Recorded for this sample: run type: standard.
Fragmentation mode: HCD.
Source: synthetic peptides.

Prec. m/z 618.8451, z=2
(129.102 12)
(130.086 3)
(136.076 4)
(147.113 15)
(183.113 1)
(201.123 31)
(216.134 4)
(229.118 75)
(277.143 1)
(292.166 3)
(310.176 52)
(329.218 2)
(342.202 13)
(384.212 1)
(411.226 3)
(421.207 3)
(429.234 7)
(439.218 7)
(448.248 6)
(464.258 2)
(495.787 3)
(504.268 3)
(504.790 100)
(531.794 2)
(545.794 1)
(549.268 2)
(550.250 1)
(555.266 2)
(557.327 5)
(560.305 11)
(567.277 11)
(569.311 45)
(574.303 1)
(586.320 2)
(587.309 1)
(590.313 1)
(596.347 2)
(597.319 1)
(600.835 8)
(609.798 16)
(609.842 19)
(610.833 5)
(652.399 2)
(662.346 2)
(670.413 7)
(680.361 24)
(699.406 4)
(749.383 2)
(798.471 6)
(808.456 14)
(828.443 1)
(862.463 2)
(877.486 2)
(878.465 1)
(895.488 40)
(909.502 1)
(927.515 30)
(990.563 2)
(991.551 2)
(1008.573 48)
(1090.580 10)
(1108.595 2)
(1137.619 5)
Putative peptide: VELSKLQEYK - 99%
Monoisotopic mass: 1235.6762 Da
Observed mass: 1235.676 Da
Residues the ladder does not order: none
Annotation: 147.11 y1, 310.18 y2, 439.22 y3, 567.28 y4, 680.36 y5, 808.46 y6, 895.49 y7, 448.25 y7 2+, 1008.57 y8, 504.79 y8 2+, 1137.62 y9, 569.31 y9 2+, 229.12 b2, 342.20 b3, 429.23 b4, 557.33 b5, 670.41 b6, 798.47 b7, 927.52 b8, 464.26 b8 2+, 1090.58 b9, 545.79 b9 2+, 129.10 y1-H2O, 130.09 y1-NH3, 292.17 y2-H2O, 421.21 y3-H2O, 549.27 y4-H2O, 550.25 y4-NH3, 662.35 y5-H2O, 877.49 y7-H2O, 878.47 y7-NH3, 990.56 y8-H2O, 991.55 y8-NH3, 495.79 y8-H2O 2+, 560.31 y9-H2O 2+, 411.23 b4-H2O, 652.40 b6-H2O, 909.50 b8-H2O, 201.12 a2, 609.84 precursor-H2O 2+, 216.13 internal SK, 329.22 internal LSK, 136.08 immonium Y